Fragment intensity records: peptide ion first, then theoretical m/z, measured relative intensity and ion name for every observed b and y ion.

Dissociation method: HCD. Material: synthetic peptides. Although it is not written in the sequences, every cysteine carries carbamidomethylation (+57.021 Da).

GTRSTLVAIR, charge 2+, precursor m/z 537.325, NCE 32
<pre>
1. 175.119  1000 y1
2. 786.447  649 b8
3. 759.472  638 y7
4. 899.531  398 b9
5. 715.410  265 b7
6. 672.440  218 y6
7. 458.309  201 y4
8. 315.178  186 b3
9. 571.393  152 y5
10. 359.240  144 y3
11. 616.341  136 b6
12. 159.076  135 b2
13. 450.269  77 b9^2
14. 393.727  77 b8^2
15. 288.203  63 y2
16. 358.208  40 b7^2
17. 402.210  30 b4
18. 508.814  18 y9^2
</pre>

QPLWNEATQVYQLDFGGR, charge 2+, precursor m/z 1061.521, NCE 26
<pre>
1. 955.463  1000 y8
2. 551.257  558 y5
3. 436.230  509 y4
4. 792.400  479 y7
5. 1283.638  471 y11
6. 1054.532  453 y9
7. 664.341  417 y6
8. 289.162  305 y3
9. 1182.590  302 y10
10. 1354.675  297 y12
11. 339.203  214 b3
12. 1597.760  176 y14
13. 1483.718  175 y13
14. 997.492  163 y17^2
15. 892.424  125 y15^2
16. 940.452  98 b8
17. 525.282  97 b4
18. 232.140  89 y2
19. 1167.579  79 b10
20. 839.405  66 b7
21. 768.367  66 b6
22. 175.119  59 y1
23. 1783.840  54 y15
24. 226.119  50 b2
25. 1068.511  49 b9
26. 639.325  46 b5
27. 948.966  40 y16^2
28. 1330.643  34 b11
29. 799.384  19 y14^2
</pre>

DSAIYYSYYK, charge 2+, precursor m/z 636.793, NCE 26
<pre>
1. 886.398  1000 y6
2. 274.103  310 b3
3. 723.335  306 y5
4. 999.482  251 y7
5. 387.187  160 b4
6. 1070.519  119 y8
7. 147.113  117 y1
8. 560.271  103 y4
9. 203.066  102 b2
10. 310.176  81 y2
11. 473.239  52 y3
12. 550.251  35 b5
13. 500.245  25 y7^2
</pre>

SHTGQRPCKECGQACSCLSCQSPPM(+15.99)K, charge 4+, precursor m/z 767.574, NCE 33
<pre>
1. 488.254  1000 y4
2. 950.407  594 y8
3. 225.098  496 b2
4. 575.286  390 y5
5. 1002.898  316 b17^2
6. 863.375  246 y7
7. 799.352  236 b14^2
8. 1059.440  213 b18^2
9. 1102.956  200 b19^2
10. 1063.491  170 y9
11. 922.883  151 b16^2
12. 948.399  150 y24^3
13. 879.367  150 b15^2
14. 391.201  148 y3
15. 615.591  118 b16^3
16. 703.344  107 y6
17. 326.146  89 b3
18. 294.148  81 y2
19. 244.631  79 y4^2
</pre>

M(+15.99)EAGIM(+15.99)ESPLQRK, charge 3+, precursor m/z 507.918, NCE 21
<pre>
1. 623.335  1000 y11^2
2. 587.816  535 y10^2
3. 502.763  255 y8^2
4. 687.856  215 y12^2
5. 277.085  211 b2
6. 641.409  185 y5
7. 364.724  126 y6^2
8. 147.113  112 y1
9. 321.208  83 y5^2
10. 348.122  81 b3
11. 429.246  62 y7^2
12. 559.305  53 y9^2
13. 794.306  42 b7
14. 405.144  23 b4
</pre>

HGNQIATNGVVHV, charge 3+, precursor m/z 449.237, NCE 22
<pre>
1. 437.189  1000 b4
2. 725.394  386 y7
3. 275.640  371 b5^2
4. 550.273  334 b5
5. 796.431  279 y8
6. 624.346  252 y6
7. 621.310  221 b6
8. 118.086  208 y1
9. 510.303  185 y5
10. 311.159  172 b6^2
11. 354.214  147 y3
12. 255.145  126 y2
13. 363.201  104 y7^2
14. 361.683  100 b7^2
15. 219.098  65 b4^2
16. 447.215  48 b9^2
</pre>

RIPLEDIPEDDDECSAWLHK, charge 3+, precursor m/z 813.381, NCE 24
<pre>
1. 837.483  1000 b7
2. 801.330  980 y13^2
3. 724.399  641 b6
4. 284.172  174 y2
5. 901.435  137 y7
6. 397.256  121 y3
7. 1601.654  115 y13
8. 741.404  115 y6
9. 583.335  99 y4
10. 857.872  98 y14^2
11. 270.192  95 b2
12. 147.113  93 y1
13. 1146.516  80 b19^2
14. 688.283  72 y11^2
15. 451.221  72 y7^2
16. 609.372  63 b5
17. 1030.477  61 y8
18. 1063.578  60 b9
19. 573.256  59 y9^2
20. 515.742  58 y8^2
21. 362.703  57 b6^2
22. 1375.558  56 y11
23. 654.372  54 y5
24. 1145.504  53 y9
25. 630.769  49 y10^2
26. 1260.531  48 y10
27. 1408.659  43 b12
28. 480.329  42 b4
29. 1021.444  40 b17^2
30. 769.354  34 b13^2
31. 928.404  34 b16^2
32. 849.370  33 b14^2
33. 1504.601  33 y12
34. 1293.632  33 b11
35. 419.245  31 b7^2
36. 1178.605  30 b10
37. 1537.702  21 b13
38. 467.771  20 b8^2
39. 1077.986  18 b18^2
40. 892.886  14 b15^2
41. 704.833  12 b12^2
42. 305.190  12 b5^2
43. 1084.976  12 y18^2
44. 915.386  11 y15^2
</pre>

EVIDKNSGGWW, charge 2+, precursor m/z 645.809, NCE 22
<pre>
1. 205.097  1000 y1
2. 1062.500  581 y9
3. 1086.521  434 b10
4. 229.118  426 b2
5. 949.416  422 y8
6. 531.754  326 y9^2
7. 391.176  181 y2
8. 900.442  135 b9
9. 834.389  112 y7
10. 543.764  92 b10^2
11. 342.202  72 b3
12. 505.219  50 y4
13. 706.294  47 y6
14. 786.399  44 b7
15. 592.251  41 y5
16. 448.198  41 y3
17. 843.421  37 b8
18. 699.367  29 b6
19. 581.288  28 y10^2
20. 457.229  27 b4
21. 585.324  14 b5
22. 475.212  8 y8^2
23. 1161.569  6 y10
</pre>

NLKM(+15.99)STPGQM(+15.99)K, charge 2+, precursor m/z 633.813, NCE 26
<pre>
1. 520.249  1000 y9^2
2. 590.297  893 b5
3. 576.281  860 y5
4. 911.396  787 y8
5. 764.361  513 y7
6. 147.113  264 y1
7. 1039.491  262 y9
8. 228.134  216 b2
9. 356.229  193 b3
10. 503.265  157 b4
</pre>